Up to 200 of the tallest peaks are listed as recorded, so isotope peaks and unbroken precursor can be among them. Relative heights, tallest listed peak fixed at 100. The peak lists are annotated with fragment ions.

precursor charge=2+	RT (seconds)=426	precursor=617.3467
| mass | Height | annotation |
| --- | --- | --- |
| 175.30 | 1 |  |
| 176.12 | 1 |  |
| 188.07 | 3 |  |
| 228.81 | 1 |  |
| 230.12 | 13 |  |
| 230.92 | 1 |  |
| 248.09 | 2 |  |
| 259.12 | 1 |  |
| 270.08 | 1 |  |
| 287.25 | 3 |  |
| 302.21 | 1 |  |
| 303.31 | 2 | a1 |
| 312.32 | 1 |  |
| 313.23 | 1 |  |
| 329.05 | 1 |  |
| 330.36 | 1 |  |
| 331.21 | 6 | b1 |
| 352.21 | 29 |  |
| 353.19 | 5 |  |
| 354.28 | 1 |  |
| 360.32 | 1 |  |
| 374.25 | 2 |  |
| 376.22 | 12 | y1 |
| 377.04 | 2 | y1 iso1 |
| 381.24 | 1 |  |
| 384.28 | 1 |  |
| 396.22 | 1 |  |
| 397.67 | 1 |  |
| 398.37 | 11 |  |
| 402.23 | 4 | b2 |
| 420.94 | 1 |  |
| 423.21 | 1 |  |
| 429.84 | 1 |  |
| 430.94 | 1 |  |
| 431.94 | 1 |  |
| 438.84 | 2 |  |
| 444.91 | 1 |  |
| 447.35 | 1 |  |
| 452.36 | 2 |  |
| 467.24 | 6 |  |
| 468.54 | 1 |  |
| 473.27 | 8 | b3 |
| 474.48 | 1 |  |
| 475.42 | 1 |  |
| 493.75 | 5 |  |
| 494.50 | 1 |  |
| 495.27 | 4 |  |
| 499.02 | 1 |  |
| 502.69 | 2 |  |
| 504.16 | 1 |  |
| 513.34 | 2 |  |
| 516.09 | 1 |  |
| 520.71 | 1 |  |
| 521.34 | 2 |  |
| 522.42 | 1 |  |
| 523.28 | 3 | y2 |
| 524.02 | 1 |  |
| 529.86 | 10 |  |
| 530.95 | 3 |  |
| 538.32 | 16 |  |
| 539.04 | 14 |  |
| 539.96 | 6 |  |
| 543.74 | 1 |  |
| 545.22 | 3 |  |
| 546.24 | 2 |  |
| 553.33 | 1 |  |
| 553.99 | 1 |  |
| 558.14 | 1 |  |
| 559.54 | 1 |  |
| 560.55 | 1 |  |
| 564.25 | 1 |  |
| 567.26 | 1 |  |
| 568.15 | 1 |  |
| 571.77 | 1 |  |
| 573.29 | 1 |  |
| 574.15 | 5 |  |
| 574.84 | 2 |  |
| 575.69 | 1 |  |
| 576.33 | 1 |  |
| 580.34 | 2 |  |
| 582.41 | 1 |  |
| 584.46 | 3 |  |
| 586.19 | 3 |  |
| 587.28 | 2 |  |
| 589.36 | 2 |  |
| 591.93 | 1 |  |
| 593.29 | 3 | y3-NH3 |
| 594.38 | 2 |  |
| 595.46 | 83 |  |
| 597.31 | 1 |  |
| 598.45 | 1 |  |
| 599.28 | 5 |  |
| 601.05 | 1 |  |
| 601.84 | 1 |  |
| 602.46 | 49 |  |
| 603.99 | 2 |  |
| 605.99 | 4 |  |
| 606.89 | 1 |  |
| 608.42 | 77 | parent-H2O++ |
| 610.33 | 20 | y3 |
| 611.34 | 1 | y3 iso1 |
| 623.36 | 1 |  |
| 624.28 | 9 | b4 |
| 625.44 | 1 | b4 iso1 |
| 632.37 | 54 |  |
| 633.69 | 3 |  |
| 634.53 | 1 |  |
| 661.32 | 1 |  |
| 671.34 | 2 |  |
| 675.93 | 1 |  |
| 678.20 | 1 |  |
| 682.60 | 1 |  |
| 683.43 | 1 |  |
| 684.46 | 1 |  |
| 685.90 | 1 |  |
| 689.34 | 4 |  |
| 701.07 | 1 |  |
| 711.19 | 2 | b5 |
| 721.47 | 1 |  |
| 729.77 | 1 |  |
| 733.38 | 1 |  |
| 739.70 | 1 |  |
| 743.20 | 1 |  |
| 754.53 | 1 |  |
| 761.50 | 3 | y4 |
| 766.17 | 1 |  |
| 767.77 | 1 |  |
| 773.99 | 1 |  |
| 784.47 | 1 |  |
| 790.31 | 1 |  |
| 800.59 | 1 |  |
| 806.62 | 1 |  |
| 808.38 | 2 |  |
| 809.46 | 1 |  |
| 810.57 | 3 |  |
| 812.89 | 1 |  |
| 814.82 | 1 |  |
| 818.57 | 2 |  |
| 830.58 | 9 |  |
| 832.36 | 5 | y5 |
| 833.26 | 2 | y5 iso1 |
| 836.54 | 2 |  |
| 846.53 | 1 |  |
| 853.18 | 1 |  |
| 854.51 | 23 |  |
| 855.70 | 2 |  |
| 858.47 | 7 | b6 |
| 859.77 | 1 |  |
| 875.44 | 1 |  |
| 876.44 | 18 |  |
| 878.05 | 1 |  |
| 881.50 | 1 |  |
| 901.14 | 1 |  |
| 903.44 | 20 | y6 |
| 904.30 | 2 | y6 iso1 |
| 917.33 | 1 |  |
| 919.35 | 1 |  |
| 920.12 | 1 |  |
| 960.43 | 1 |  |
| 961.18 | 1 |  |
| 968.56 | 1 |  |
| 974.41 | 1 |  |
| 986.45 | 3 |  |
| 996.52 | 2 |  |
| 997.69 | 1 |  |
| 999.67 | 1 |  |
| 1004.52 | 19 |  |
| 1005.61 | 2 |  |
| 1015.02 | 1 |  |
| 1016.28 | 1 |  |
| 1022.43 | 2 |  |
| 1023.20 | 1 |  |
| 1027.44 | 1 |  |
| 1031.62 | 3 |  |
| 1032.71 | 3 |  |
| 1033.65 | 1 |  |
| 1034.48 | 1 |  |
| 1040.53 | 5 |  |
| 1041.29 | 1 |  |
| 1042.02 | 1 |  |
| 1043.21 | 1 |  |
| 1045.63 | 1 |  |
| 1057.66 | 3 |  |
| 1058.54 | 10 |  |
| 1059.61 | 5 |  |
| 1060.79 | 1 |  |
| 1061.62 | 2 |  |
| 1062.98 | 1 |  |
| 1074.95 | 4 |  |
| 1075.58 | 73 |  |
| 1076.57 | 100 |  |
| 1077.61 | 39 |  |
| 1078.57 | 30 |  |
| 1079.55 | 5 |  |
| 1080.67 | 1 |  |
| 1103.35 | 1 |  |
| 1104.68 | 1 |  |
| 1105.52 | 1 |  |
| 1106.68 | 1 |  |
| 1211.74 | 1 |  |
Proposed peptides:
* [+229.1629]-TAAESFK[+229.1629] and a sodium ion in place of a proton (+21.982 Da), position not fixed by the fragments	75%
* something else	25%

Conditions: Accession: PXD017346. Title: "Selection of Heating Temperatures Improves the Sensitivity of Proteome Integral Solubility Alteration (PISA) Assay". The sample was prepared from Homo sapiens. Sample conditions: material: cell line lysate. Digestion protease: trypsin. Acquisition: CID on Orbitrap Fusion. Fragment m/z values are accurate only to about 0.5.